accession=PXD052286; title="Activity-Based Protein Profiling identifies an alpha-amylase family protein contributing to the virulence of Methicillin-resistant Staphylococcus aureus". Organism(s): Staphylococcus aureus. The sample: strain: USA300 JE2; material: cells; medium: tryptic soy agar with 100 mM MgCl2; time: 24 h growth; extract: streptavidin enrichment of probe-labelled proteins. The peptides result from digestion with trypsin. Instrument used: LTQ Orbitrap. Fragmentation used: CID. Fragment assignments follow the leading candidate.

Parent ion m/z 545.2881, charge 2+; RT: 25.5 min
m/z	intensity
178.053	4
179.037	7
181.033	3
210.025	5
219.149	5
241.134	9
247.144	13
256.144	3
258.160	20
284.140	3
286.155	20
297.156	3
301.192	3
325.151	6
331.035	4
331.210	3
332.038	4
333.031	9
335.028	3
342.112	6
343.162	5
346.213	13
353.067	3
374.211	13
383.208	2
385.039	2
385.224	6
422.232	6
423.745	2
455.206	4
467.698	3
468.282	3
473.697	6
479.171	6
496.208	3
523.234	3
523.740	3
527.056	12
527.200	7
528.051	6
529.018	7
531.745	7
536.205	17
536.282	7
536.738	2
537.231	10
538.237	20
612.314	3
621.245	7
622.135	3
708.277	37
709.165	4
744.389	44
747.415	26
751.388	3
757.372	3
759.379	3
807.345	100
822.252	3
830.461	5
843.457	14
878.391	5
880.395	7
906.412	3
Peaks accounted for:
* 331.210 = y3
* 747.415 = y7
* 374.211 = y7(2+)
* 423.745 = y8(2+)
* 343.162 = b3
* 385.224 = y4-17
* 325.151 = b3-18
* 536.282 = p-18(2+)
Top candidate: ENVPFTAGVR, probable
Modifications: none
Chemical formula: C48H76N14O15
Precursor error: +0.2 ppm
Explained intensity: 12%
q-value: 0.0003